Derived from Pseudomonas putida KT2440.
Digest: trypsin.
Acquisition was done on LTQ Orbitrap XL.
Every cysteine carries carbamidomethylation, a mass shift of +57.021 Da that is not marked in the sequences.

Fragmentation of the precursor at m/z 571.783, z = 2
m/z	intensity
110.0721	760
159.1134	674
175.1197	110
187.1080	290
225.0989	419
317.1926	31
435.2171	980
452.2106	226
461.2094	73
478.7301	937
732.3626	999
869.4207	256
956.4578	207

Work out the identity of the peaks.
immonium H at 110.0721; a2 at 159.1134; y1 at 175.1197; b2 at 187.1080; int(SH) at 225.0989; y3 at 317.1926; y8++ at 435.2171; y9++ at 478.7301; y7 at 732.3626; y8 at 869.4207; y9 at 956.4578

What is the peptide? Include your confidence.
1) SVSHGQTEAAR, probability 99%

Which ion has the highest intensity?
m/z 732.3626: y7, the last 7 residues (GQTEAAR), charge 1+.

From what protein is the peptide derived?
Amino acid ABC transporter-permease subunit (yhdX, Q88NB4), residues 285 to 295.

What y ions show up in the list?
y1, y3, y7, y8 and y9.